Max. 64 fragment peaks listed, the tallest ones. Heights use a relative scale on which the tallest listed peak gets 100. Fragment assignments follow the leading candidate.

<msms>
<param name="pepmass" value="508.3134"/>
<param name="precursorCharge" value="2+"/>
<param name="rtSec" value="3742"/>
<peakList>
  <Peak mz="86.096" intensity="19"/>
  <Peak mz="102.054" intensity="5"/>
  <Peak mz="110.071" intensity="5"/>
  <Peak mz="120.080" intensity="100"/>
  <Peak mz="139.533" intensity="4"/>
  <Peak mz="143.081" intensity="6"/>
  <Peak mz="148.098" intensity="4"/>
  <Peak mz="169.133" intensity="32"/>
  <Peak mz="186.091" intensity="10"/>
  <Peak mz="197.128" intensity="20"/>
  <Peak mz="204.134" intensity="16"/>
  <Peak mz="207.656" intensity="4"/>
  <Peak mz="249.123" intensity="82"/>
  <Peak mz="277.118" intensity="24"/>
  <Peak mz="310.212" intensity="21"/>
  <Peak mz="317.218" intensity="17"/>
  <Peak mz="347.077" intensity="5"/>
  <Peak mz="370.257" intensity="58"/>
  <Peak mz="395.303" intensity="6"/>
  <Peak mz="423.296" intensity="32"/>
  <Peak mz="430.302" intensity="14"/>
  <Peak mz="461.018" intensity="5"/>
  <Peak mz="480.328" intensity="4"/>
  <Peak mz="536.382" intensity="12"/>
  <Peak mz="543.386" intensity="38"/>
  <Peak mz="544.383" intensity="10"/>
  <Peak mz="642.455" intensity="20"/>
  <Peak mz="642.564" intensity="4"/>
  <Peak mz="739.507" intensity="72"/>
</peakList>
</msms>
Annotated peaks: [(86.096, "imm(L/I)"), (102.054, "imm(E)"), (120.080, "imm(F)"), (169.133, "int(PV-CO)"), (197.128, "int(PV)"), (204.134, "y2"), (249.123, "a2"), (277.118, "b2"), (310.212, "int(PVL)"), (317.218, "y3"), (370.257, "y7 2+"), (423.296, "int(PVLL)"), (430.302, "y4"), (536.382, "int(PVLLL)"), (543.386, "y5"), (642.455, "y6"), (739.507, "y7")]
Interpretation: FEPVLLLGK
How sure: 0.99
Mods: none
Theoretical neutral mass: 1014.6114 Da
Error: +0.9 ppm
Precursor neutral mass: 1014.612 Da
Order taken from the database: F1-E2, G8-K9

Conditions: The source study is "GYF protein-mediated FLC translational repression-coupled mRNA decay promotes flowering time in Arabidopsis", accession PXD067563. The biological source of the sample is Arabidopsis thaliana. The sample: material: seedlings; time: 1 week old; genotype: wild type; treatment: GFP-Trap pull-down; extract: GFP-Trap immunoprecipitate, on-bead digest. The protein sample was treated with trypsin for digestion. Instrument and fragmentation method: Orbitrap Eclipse, HCD.